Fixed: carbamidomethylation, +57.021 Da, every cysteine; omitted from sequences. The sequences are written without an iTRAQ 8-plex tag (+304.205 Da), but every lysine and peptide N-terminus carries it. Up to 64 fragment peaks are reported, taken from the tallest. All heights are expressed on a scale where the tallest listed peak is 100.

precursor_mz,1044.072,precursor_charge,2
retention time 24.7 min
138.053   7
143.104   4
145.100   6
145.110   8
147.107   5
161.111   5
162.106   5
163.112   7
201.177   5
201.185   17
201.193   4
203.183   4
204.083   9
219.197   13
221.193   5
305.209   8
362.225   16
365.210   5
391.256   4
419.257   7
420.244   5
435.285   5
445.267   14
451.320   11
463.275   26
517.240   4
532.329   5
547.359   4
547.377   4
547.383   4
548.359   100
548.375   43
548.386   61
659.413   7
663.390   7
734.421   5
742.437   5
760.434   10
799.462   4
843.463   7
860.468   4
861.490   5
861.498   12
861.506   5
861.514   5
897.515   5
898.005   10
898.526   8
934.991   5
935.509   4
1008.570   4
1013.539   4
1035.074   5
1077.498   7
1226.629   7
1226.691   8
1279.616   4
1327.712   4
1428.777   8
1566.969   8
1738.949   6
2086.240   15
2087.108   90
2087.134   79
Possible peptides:
  GTPVTTPTFFADPK: confident
Formula: C83[13C]14H151N21[15N]2O27; Backbone bonds with an ion: 8 of 13; From protein: DUF5110 domain-containing protein (Ahy_Scaffold1g107315, A0A444WVB5); Order not fixed by the main ion series: G1-T2, P3-V4, P7-F10
Fragment assignments: 548.375 is y2, 463.275 is b2, 445.267 is b2-H2O, 861.498 is b6, 451.320 is y1, 1226.691 is y8, 1428.777 is y10, 663.390 is y3, 659.413 is b4, 435.285 is a2, 734.421 is y4, 1035.074 is prec-H2O 2+, 742.437 is b5-H2O, 532.329 is a3, 1327.712 is y9

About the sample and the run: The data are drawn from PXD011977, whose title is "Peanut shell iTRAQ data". Organism: Arachis hypogaea. Recorded for this sample: run type: fraction series; material: shell; extract: high-pH reversed-phase peptide fraction; itraq channels: mixed treatment conditions. The peptides result from digestion with trypsin. The peptides were measured on TripleTOF 5600.